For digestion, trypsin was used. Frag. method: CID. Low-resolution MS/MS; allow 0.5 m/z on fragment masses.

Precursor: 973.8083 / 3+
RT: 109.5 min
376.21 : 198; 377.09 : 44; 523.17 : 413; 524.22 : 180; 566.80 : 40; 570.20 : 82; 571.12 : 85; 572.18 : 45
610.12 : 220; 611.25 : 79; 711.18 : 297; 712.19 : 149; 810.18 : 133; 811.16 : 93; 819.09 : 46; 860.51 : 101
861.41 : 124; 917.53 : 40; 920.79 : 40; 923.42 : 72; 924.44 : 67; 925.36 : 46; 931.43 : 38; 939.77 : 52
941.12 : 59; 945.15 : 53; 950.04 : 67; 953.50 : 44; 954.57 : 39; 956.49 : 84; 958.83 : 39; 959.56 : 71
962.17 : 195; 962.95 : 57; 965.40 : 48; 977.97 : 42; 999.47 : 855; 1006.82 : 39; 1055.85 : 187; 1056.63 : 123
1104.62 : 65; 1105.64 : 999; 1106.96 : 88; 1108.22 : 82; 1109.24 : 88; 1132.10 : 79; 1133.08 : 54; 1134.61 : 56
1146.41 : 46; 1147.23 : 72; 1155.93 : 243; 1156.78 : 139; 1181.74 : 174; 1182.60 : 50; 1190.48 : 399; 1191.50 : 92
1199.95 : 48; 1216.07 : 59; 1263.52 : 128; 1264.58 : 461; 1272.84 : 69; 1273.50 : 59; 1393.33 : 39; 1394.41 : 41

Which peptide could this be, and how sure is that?
[+229.1629]-EC[+57.0215]NSVEALMEC[+57.0215]C[+57.0215]VNALVTSFK[+229.1629] (almost certain)

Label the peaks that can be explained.
y1 (376.21), y1+i (377.09), y2 (523.17), y2+i (524.22), y3 (610.12), y3+i (611.25), y4 (711.18), y4+i (712.19), y5 (810.18), b5 (819.09), y6 (923.42), b16²⁺ (1055.85), b18-H2O²⁺ (1146.41), b18²⁺ (1155.93), y9-NH3 or b19-H2O²⁺ (1190.48), b9 or b20-H2O²⁺ (1263.52)

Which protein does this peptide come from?
Cullin-5 (Cul5, Q9D5V5), residues 254 to 274.